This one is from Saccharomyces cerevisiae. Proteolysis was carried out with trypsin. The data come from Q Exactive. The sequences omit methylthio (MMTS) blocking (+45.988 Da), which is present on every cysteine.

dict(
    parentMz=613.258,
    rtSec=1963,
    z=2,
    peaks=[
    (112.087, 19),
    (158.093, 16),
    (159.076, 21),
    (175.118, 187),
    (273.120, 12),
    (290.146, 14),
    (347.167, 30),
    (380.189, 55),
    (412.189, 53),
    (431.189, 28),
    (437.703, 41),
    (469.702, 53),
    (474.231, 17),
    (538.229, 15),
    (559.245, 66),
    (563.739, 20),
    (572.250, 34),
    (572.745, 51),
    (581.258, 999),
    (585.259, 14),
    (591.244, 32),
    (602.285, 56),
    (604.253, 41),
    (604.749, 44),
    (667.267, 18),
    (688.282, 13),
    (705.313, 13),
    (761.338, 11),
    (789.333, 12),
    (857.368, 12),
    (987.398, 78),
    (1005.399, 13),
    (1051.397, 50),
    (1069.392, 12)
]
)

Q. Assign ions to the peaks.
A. y1 +R at 175.118, y2 +D at 290.146, y4 +TM(ox) at 538.229, y5 +E at 667.267, y6++ +R at 412.189, y7++ +D at 469.702, b2 +TG at 159.076, b5 +EDR at 559.245, b6 +E at 688.282, b7 +T at 789.333, b9 +M(ox)D at 1051.397, y1-NH3 at 158.093, y2-NH3 at 273.120, y4-CH4SO at 474.231, y6-CH4SO++ at 380.189, y7-CH4SO++ at 437.703, b9-CH4SO at 987.398, a7 at 761.338, p-CH4SO++ at 581.258, p-H2O++ at 604.253, p-NH3++ at 604.749, Imm-R-NH3 at 112.087

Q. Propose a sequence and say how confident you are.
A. {"TGEDRETM(ox)DR": 0.99}

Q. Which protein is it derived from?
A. Elongation factor 3A (YEF3, P16521), residues 762 to 771; it is shared, with other genes numbering 1.

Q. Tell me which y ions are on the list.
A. y1, y2, y4, y5, y6 and y7.

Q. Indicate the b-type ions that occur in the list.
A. b2, b5, b6, b7 and b9.

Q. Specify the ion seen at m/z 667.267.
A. It is y5 at m/z 667.267: the last 5 residues (ETMDR), charge 1+.